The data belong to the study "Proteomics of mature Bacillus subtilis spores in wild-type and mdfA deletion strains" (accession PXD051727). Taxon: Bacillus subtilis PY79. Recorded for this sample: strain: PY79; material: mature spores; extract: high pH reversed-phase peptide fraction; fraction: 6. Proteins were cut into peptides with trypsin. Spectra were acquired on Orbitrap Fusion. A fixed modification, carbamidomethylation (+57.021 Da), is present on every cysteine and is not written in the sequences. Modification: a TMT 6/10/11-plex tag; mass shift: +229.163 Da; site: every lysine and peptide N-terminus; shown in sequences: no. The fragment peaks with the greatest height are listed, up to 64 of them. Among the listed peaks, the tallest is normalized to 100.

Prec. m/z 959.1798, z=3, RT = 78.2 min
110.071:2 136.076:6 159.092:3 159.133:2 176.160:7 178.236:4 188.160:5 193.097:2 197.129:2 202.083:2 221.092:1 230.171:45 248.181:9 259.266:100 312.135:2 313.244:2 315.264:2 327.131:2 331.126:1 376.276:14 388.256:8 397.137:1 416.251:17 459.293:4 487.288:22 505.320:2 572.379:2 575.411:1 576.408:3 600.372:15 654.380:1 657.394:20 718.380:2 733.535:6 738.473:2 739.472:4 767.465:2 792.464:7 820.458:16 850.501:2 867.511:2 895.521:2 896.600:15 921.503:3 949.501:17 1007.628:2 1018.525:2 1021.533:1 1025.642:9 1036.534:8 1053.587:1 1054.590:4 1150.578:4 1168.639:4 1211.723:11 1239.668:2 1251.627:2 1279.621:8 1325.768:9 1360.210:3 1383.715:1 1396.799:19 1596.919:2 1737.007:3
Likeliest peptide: WALGYESNETVANWEYKK, near certain
Formula: C125[13C]12H202N27[15N]3O37
Backbone bonds with an ion: 16 of 17
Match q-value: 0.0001
Protein: Uncharacterized protein YfkD (yfkD, O34579)
Protein positions: 104-121
Precursor neutral mass: 2874.518 Da
Order not shown by the fragments: T10-V11
Peaks accounted for: [(136.076, "imm. Y"), (159.092, "imm. W"), (193.097, "internal-GY-CO"), (202.083, "internal-SN"), (221.092, "internal-GY"), (230.171, "cleaved tag"), (331.126, "internal-ESN"), (376.276, "y1"), (388.256, "a1"), (416.251, "b1"), (459.293, "a2"), (487.288, "b2"), (572.379, "a3"), (600.372, "b3"), (654.380, "y6-H2O++"), (657.394, "b4"), (733.535, "y2"), (792.464, "a5"), (820.458, "b5"), (896.600, "y3"), (921.503, "a6"), (949.501, "b6"), (1007.628, "y4-H2O"), (1018.525, "b7-H2O"), (1025.642, "y4"), (1036.534, "b7"), (1150.578, "b8"), (1211.723, "y5"), (1251.627, "a9"), (1279.621, "b9"), (1325.768, "y6"), (1396.799, "y7"), (1596.919, "y9")]